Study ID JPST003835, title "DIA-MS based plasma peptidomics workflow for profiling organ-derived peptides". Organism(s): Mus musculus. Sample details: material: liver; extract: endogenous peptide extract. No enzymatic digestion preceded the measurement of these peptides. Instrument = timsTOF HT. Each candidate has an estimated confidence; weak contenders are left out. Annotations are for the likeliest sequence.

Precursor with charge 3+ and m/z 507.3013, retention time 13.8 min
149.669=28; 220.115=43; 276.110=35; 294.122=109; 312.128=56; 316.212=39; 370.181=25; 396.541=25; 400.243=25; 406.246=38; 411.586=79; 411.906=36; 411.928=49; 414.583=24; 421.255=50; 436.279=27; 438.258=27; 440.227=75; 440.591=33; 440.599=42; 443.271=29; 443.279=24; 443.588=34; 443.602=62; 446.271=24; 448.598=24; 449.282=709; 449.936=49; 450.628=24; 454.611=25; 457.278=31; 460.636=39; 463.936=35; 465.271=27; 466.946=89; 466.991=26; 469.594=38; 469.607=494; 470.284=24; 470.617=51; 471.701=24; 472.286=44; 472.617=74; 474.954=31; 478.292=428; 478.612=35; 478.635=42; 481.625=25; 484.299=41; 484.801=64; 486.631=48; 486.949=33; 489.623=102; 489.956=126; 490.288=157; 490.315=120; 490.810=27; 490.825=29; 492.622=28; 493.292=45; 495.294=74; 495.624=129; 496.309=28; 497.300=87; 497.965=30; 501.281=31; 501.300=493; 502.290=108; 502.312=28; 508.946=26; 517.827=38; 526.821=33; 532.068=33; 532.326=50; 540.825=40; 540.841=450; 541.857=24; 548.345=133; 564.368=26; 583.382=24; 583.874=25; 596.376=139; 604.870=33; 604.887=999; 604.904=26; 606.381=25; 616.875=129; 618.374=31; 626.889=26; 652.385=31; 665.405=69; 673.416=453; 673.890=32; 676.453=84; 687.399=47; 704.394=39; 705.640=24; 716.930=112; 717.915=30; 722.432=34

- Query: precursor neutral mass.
  Multiplying (m/z − 1.00728) by 3 gives a neutral mass of 1518.882 Da.

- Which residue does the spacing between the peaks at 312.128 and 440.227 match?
  The interval measures 128.099 and matches lysine (K), residue mass 128.095.

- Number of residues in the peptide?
  12 residues long.

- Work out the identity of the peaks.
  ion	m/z
y(5)	676.453
y(7)++ +FR	490.315
y(8)++ +T	540.841
y(9)++ +K	604.887
y(10)++ +H	673.416
y(10)+++	449.282
y(11)++ +S	716.930
y(11)+++	478.292
b(3) +SSH	312.128
b(4) +K	440.227
y(8)-NH3++	532.326
y(9)-NH3++	596.376
b(3)-H2O	294.122
p-H2O+++	501.300

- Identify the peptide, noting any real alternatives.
  SSHKTFRIKRFL (99%)